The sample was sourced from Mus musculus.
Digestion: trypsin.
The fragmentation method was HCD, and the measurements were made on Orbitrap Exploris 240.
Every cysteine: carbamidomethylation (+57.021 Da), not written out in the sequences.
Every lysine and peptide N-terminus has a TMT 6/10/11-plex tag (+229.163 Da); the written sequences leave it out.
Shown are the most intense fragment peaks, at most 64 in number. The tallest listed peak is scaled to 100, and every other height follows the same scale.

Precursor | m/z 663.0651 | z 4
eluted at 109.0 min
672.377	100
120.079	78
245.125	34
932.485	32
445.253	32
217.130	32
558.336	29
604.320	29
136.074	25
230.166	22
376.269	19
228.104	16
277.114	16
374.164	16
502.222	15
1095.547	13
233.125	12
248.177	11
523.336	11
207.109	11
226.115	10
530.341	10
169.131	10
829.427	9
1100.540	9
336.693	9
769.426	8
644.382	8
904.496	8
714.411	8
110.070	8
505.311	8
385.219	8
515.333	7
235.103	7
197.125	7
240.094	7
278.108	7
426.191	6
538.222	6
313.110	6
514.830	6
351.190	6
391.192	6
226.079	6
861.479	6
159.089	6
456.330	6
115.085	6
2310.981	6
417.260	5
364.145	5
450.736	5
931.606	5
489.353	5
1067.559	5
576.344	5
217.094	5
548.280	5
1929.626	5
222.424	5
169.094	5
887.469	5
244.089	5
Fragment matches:
y1 +K 376.269
b3 +GTG 445.253
b5 +QV 672.377
b6 +P 769.426
b9-18 1100.540
a3 417.260
Imm-Y 136.074
Interpretation: GTGQVPEYGMVPSSLSM(+15.99)CM(+15.99)K
Est. probability: 0.30
Could also be: GTGQVPEYGM(+15.99)VPSSLSM(+15.99)CMK, 0.15; GTGQVPEYGM(+15.99)VPSSLSMCM(+15.99)K, 0.10
The doubt is over which residue is modified.
Observed mass: 2648.231 Da